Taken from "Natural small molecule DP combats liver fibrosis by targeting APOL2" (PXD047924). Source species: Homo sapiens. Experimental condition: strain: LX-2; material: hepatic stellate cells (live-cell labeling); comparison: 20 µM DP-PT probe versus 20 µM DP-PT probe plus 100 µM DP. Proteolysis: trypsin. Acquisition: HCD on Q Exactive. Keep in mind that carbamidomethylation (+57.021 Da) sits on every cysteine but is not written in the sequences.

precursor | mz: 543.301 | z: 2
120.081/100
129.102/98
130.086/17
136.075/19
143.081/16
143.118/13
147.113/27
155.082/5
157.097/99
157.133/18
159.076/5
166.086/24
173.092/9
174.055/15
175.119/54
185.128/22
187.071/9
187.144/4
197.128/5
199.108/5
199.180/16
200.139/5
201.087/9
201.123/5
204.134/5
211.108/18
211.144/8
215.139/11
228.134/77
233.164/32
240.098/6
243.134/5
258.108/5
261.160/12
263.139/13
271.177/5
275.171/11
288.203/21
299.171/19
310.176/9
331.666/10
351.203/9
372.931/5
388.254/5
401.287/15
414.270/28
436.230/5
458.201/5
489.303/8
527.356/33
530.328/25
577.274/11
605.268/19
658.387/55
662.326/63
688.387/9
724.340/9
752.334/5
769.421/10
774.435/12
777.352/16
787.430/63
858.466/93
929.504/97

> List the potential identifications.
(carb)-LAAEQELIR
Chance of being right: 90%
Also possible: none

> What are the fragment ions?
129.102	a1
143.081	internal-AA
157.097	b1
173.092	internal-AE-CO
175.119	y1
200.139	a2
201.087	internal-AE
215.139	internal-EL-CO
228.134	b2
240.098	internal-EQ-H2O
243.134	internal-EL
258.108	internal-EQ
271.177	a3
288.203	y2
299.171	b3
401.287	y3
530.328	y4
658.387	y5
769.421	y6-H2O
787.430	y6
858.466	y7
929.504	y8

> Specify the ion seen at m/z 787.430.
The m/z 787.430 peak is y6, meaning the last 6 residues (EQELIR), charge 1+.

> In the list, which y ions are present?
y1, y2, y3, y4, y5, y6, y7 and y8.